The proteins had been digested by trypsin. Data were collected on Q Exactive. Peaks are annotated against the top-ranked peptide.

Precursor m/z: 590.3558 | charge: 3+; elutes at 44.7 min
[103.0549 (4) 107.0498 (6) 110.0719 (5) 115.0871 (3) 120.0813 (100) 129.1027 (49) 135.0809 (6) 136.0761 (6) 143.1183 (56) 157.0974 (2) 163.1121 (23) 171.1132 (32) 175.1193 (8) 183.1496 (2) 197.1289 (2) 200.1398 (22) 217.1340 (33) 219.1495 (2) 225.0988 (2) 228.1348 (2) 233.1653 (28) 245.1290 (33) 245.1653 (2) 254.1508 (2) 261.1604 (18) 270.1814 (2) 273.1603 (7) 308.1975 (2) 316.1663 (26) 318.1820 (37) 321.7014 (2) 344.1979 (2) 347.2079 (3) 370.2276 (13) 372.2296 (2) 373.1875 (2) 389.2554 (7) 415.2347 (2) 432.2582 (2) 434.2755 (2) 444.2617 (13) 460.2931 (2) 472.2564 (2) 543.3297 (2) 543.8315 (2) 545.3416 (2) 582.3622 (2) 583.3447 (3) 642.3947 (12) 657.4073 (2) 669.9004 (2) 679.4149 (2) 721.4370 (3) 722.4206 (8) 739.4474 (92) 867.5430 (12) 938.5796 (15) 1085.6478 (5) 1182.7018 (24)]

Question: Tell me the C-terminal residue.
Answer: That is arginine (R).

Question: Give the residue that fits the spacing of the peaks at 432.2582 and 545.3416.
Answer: Gap: 113.0834 | Match: leucine or isoleucine (L/I) | Residue mass: 113.0841

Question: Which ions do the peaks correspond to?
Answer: immonium F 120.08; internal-GV-28 129.10; a2 143.12; internal-GV 157.10; b2 171.11; y1 175.12; internal-VP 197.13; internal-AK 200.14; internal-PF-28 217.13; internal-FL-28 233.17; internal-PF 245.13; internal-GVP 254.15; internal-FL 261.16; internal-LGV 270.18; internal-PPL 308.20; internal-PFA 316.17; b3 318.18; y6(2+) 321.70; internal-VPF 344.20; internal-FAK 347.21; y7(2+) 370.23; y4-17 415.23; y4 432.26; y8(2+) 434.28; internal-PFAK 444.26; y10(2+) 543.33; y10(2+)+i 543.83; y5 545.34; y11-17(2+) 583.34; y6 642.39; y13(2+) 669.90; y7-18 721.44; y7-17 722.42; y7 739.45; y8 867.54; y9 938.58; y10 1085.65; y11 1182.70

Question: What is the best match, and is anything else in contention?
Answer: AVFLGVPFAKPPLGSLR, very strong, 99%

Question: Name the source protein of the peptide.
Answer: Carboxylic ester hydrolase (LOC100050992, A0A3Q2HQV6), residues 93 to 109 (other genes whose proteins hold it: 4).

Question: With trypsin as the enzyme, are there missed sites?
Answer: The peptide contains none.